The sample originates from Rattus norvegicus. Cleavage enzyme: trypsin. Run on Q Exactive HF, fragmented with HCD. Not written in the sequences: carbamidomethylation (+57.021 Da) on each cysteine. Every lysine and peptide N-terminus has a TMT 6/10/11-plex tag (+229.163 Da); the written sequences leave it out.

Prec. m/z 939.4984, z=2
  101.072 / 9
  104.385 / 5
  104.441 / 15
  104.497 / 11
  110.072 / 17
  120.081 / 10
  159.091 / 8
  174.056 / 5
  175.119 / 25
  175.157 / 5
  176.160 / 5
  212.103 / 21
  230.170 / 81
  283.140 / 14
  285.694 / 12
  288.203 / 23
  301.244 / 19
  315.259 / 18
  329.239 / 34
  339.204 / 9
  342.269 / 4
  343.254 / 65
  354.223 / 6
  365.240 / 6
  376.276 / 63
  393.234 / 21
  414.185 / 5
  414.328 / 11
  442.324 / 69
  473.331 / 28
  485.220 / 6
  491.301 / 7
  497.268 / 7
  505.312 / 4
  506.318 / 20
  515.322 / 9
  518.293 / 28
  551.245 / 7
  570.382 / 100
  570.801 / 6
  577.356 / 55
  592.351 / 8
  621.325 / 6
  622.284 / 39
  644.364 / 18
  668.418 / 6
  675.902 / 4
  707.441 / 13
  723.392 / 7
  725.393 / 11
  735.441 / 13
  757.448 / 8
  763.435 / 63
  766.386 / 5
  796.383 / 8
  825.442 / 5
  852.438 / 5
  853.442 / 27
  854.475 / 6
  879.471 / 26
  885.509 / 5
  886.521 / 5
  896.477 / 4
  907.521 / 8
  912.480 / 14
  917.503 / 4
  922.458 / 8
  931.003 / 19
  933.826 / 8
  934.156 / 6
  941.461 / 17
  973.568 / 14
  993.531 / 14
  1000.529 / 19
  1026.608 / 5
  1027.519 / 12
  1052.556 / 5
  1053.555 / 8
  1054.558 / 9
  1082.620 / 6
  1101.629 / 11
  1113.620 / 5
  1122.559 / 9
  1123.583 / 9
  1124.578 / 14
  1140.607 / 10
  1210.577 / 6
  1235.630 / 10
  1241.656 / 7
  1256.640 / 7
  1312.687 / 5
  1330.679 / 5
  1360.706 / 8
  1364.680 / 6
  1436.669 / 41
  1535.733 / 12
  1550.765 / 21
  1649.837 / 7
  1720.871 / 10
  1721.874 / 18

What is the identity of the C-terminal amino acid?
R, that is, arginine.

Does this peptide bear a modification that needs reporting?
The answer is no.

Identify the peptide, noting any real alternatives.
IVPEWVEYDTEIR
Conf.: high

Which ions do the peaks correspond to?
y1 +R	175.119
y2 +I	288.203
y4 +TE	518.293
y6 +YD	796.383
y9 +WVE	1210.577
y11 +PE	1436.669
y12 +V	1535.733
b1 +I	343.254
b2 +V	442.324
b4 +PE	668.418
b9	1360.706
a1	315.259
a2	414.328
Imm-W	159.091
tag ion	230.170

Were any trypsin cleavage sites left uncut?
None were missed.

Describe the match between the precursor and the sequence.
m/z (calc) = 939.4960; error = +2.6 ppm.

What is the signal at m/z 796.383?
That's y6 at m/z 796.383, in other words the last 6 residues (YDTEIR), charge 1+.

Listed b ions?
b1, b2, b4 and b9.